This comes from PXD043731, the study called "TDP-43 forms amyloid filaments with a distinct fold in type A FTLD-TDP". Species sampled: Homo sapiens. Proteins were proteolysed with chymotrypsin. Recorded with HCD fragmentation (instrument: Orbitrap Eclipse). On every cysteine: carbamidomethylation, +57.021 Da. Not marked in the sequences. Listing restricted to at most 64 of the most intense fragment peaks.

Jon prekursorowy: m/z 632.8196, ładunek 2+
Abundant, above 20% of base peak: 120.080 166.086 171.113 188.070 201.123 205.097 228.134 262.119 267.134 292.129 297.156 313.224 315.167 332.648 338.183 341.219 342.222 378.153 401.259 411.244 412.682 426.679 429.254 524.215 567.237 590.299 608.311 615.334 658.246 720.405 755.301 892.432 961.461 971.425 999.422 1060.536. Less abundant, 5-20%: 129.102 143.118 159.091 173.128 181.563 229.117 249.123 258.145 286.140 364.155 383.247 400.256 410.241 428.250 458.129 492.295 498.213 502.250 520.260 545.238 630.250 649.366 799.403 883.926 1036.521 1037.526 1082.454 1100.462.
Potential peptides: {"VEGILHAPDAGW": 0.90}
Mods: none
Elemental formula: C58H85N15O17
Error: -0.1 ppm
Share of listed intensity explained: 16%
Cleavages seen: 6 of 11
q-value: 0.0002
Protein: TAR DNA-binding protein 43 (TARDBP, Q13148)
Protein positions: 57-68
Measured neutral mass: 1263.625 Da
Peak identities:
y_1 205.097
y_2 262.119
y_5 545.238
y_10 1036.521
b_2 229.117
b_3 286.140
b_6 649.366
b_7 720.405
b_11 1060.536
a_2 201.123
a_3 258.145
immonium W 159.091
y_10 13C 1037.526
Apparently also in the isolation window: SIHCCPPFTF (2+, m/z 633.28): y_1 166.086, y_2 267.134, b_3 338.183, b_4 498.213, y_5 608.311, b_5 658.246, b_6 755.301, b_8 999.422, b_9 1100.462